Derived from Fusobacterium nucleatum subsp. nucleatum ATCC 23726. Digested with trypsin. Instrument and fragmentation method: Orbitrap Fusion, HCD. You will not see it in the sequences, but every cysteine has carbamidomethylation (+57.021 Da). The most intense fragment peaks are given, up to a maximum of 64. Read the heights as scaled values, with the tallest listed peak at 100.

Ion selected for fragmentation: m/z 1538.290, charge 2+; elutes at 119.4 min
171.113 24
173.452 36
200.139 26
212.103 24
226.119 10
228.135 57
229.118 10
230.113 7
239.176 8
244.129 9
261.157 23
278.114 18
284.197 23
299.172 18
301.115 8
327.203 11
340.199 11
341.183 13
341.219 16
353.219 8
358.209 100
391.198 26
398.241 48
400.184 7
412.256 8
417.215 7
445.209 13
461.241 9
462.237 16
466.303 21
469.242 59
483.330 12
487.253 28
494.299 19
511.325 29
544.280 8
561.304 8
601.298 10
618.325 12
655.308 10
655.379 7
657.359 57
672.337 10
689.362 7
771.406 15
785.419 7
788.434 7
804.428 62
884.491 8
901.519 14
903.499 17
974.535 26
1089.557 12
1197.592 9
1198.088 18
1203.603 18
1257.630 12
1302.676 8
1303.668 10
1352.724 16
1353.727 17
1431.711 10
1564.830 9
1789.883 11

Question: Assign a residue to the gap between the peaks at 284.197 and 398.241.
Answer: The spacing comes out at 114.044. That corresponds to asparagine (N), residue mass 114.043.

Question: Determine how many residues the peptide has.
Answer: Residue count: 29.

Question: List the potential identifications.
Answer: AVLNIYNLAGEQTGTVEVNDAVFGIEPNK - confident, 99%

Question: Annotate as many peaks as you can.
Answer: 171.113 is b2, 200.139 is int(LN-CO), 212.103 is int(PN), 228.135 is int(LN), 229.118 is int(VE), 230.113 is int(QT), 244.129 is y2-NH3, 261.157 is y2, 278.114 is int(YN), 284.197 is b3, 299.172 is int(NLA), 301.115 is int(NDA), 327.203 is int(VLN), 340.199 is y3-H2O, 341.183 is y3-NH3, 341.219 is int(LNI), 358.209 is y3, 391.198 is int(NIY), 398.241 is b4, 400.184 is int(VNDA), 462.237 is int(YNLA), 469.242 is y4-H2O, 483.330 is a5, 487.253 is y4, 494.299 is b5-NH3, 511.325 is b5, 657.359 is y6, 771.406 is b7-NH3, 788.434 is b7, 804.428 is y7, 884.491 is b8-NH3, 901.519 is b8, 903.499 is y8, 974.535 is y9, 1089.557 is y10, 1203.603 is y11, 1302.676 is y12, 1303.668 is y12 13C, 1431.711 is y13

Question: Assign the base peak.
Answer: m/z 358.209 is y3: the last 3 residues (PNK), charge 1+.

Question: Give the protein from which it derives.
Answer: Large ribosomal subunit protein uL4 (rplD, Q8RIF6), residues 2 to 30.

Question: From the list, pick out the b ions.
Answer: b2, b3, b4, b5, b7 and b8.

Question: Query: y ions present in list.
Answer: y2, y3, y4, y6, y7, y8, y9, y10, y11, y12 and y13.